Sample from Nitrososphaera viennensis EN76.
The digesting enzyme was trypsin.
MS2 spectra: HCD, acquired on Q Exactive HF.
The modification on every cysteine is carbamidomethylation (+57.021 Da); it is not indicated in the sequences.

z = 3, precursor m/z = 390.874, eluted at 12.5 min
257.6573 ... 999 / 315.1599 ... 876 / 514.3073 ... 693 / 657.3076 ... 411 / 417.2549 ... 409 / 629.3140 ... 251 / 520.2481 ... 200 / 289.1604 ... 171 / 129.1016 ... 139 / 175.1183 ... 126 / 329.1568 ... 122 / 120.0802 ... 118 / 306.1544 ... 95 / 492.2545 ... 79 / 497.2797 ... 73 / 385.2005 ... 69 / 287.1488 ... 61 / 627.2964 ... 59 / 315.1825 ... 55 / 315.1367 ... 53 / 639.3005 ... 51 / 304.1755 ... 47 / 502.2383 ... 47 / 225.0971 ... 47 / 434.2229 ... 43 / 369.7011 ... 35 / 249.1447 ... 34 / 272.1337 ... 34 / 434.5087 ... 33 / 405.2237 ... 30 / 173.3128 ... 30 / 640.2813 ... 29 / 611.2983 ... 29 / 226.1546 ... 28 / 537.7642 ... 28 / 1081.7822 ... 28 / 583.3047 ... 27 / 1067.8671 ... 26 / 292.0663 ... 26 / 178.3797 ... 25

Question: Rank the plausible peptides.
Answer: FRESHPKNR
Certainty: confident, 99%
Could also be: none

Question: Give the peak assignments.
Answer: immonium F = 120.0802, y1 = 175.1183, internal SH = 225.0971, internal PK = 226.1546, y4-NH3²⁺ = 249.1447, y4²⁺ = 257.6573, y2-NH3 = 272.1337, b2-NH3 = 287.1488, y2 = 289.1604, b2 = 304.1755, b5²⁺ = 329.1568, y6²⁺ = 369.7011, p-NH3³⁺ = 385.2005, a3 = 405.2237, y3 = 417.2549, y7²⁺ = 434.2229, a4 = 492.2545, y4-NH3 = 497.2797, b4-H2O = 502.2383, y4 = 514.3073, b4 = 520.2481, a5 = 629.3140, b5-H2O = 639.3005, b5-NH3 = 640.2813, b5 = 657.3076